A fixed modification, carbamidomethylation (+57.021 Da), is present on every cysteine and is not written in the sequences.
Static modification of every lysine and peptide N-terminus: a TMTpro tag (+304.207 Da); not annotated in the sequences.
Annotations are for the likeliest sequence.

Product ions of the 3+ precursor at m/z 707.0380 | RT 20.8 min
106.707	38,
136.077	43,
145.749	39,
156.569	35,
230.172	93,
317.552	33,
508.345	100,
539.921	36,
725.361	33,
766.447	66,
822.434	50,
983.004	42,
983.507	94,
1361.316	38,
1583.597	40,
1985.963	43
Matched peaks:
y2: 508.345
y6: 766.447
b6: 822.434
Top candidate: TNSTGGSSGNSVGGGSGK
Confidence: 60%

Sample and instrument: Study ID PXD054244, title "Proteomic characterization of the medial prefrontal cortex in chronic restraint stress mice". The analysed material came from Mus musculus. Medial prefrontal cortex lysed in SDS buffer with protease inhibitors, reduced with DTT, alkylated with iodoacetamide, acetone precipitated, digested, TMT labelled; LC-MS/MS on Orbitrap Fusion Lumos. Recorded for this sample: material: medial prefrontal cortex. enzyme=trypsin. Tandem mass spectra were obtained on Orbitrap Fusion Lumos.